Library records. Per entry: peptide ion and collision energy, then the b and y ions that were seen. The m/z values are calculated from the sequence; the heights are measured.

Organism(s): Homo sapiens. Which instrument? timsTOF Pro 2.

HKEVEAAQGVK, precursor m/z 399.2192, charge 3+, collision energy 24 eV
mz 801.446 intens 52 (y8)
mz 702.378 intens 77 (y7)
mz 694.352 intens 95 (b6)
mz 623.315 intens 70 (b5)
mz 573.336 intens 57 (y6)
mz 502.298 intens 100 (y5)
mz 431.261 intens 90 (y4)
mz 347.680 intens 92 (b6++)
mz 303.203 intens 41 (y3)
mz 266.161 intens 71 (b2)
mz 246.181 intens 65 (y2)

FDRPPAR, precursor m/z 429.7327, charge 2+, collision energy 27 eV
mz 711.390 intens 30 (y6)
mz 684.346 intens 81 (b6)
mz 596.363 intens 52 (y5)
mz 516.257 intens 54 (b4)
mz 440.262 intens 100 (y4)
mz 419.204 intens 63 (b3)
mz 343.209 intens 35 (y3)
mz 263.103 intens 28 (b2)
mz 246.156 intens 34 (y2)

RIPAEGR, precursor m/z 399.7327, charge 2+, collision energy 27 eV
mz 642.357 intens 40 (y6)
mz 624.346 intens 21 (b6)
mz 567.325 intens 35 (b5)
mz 529.273 intens 100 (y5)
mz 438.282 intens 23 (b4)
mz 432.220 intens 15 (y4)
mz 367.245 intens 7 (b3)
mz 361.183 intens 6 (y3)
mz 270.192 intens 8 (b2)
mz 232.140 intens 19 (y2)

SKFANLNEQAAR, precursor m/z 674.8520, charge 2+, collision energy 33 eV
mz 1133.570 intens 8 (y10)
mz 1103.548 intens 18 (b10)
mz 1032.511 intens 55 (b9)
mz 986.501 intens 83 (y9)
mz 915.464 intens 100 (y8)
mz 904.452 intens 35 (b8)
mz 801.421 intens 41 (y7)
mz 688.337 intens 8 (y6)
mz 661.367 intens 70 (b6)
mz 574.294 intens 40 (y5)
mz 548.283 intens 49 (b5)
mz 445.252 intens 39 (y4)
mz 434.240 intens 38 (b4)
mz 363.203 intens 94 (b3)
mz 317.193 intens 10 (y3)

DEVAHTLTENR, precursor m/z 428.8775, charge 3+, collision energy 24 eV
mz 870.443 intens 43 (y7)
mz 867.421 intens 14 (b8)
mz 733.384 intens 100 (y6)
mz 653.289 intens 14 (b6)
mz 632.336 intens 37 (y5)
mz 585.299 intens 44 (y10++)
mz 520.778 intens 38 (y9++)
mz 519.252 intens 41 (y4)
mz 471.244 intens 86 (y8++)
mz 435.725 intens 44 (y7++)
mz 418.204 intens 18 (y3)
mz 289.162 intens 43 (y2)
mz 245.077 intens 46 (b2)

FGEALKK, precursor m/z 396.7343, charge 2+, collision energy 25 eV
mz 646.356 intens 23 (b6)
mz 645.393 intens 100 (y6)
mz 588.372 intens 33 (y5)
mz 518.261 intens 2 (b5)
mz 459.329 intens 37 (y4)
mz 405.177 intens 14 (b4)
mz 388.292 intens 14 (y3)
mz 334.140 intens 11 (b3)
mz 275.208 intens 13 (y2)

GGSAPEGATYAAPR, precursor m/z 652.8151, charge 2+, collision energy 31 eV
mz 1033.458 intens 5 (b12)
mz 1032.511 intens 100 (y10)
mz 962.421 intens 17 (b11)
mz 935.458 intens 22 (y9)
mz 891.384 intens 22 (b10)
mz 806.416 intens 28 (y8)
mz 749.394 intens 11 (y7)
mz 728.321 intens 17 (b9)
mz 678.357 intens 33 (y6)
mz 627.273 intens 68 (b8)
mz 577.309 intens 29 (y5)
mz 556.236 intens 23 (b7)
mz 499.215 intens 40 (b6)
mz 414.246 intens 26 (y4)
mz 370.172 intens 44 (b5)
mz 343.209 intens 19 (y3)
mz 273.119 intens 28 (b4)
mz 272.172 intens 24 (y2)
mz 202.082 intens 43 (b3)

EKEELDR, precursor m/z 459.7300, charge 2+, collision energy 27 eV
mz 789.410 intens 35 (y6)
mz 744.341 intens 37 (b6)
mz 661.315 intens 100 (y5)
mz 532.273 intens 61 (y4)
mz 516.230 intens 7 (b4)
mz 403.230 intens 32 (y3)
mz 387.187 intens 56 (b3)
mz 290.146 intens 56 (y2)

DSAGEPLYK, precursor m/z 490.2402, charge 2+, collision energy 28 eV
mz 864.446 intens 14 (y8)
mz 833.368 intens 7 (b8)
mz 777.414 intens 80 (y7)
mz 706.377 intens 100 (y6)
mz 670.304 intens 12 (b7)
mz 649.356 intens 16 (y5)
mz 557.220 intens 18 (b6)
mz 520.313 intens 63 (y4)
mz 460.167 intens 39 (b5)
mz 423.260 intens 31 (y3)
mz 331.125 intens 25 (b4)
mz 310.176 intens 30 (y2)
mz 274.103 intens 18 (b3)

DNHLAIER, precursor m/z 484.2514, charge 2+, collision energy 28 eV
mz 793.384 intens 10 (b7)
mz 738.426 intens 27 (y6)
mz 664.341 intens 5 (b6)
mz 601.367 intens 54 (y5)
mz 551.257 intens 11 (b5)
mz 488.283 intens 100 (y4)
mz 480.220 intens 26 (b4)
mz 417.246 intens 12 (y3)
mz 367.136 intens 26 (b3)
mz 304.162 intens 19 (y2)

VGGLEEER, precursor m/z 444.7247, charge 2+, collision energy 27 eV
mz 789.374 intens 100 (y7)
mz 732.352 intens 15 (y6)
mz 714.330 intens 13 (b7)
mz 675.331 intens 14 (y5)
mz 562.247 intens 41 (y4)
mz 433.204 intens 23 (y3)
mz 304.162 intens 14 (y2)

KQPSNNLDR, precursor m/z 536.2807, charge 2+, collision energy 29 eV
mz 943.459 intens 48 (y8)
mz 897.442 intens 44 (b8)
mz 815.401 intens 100 (y7)
mz 718.348 intens 28 (y6)
mz 631.316 intens 39 (y5)
mz 403.230 intens 34 (y3)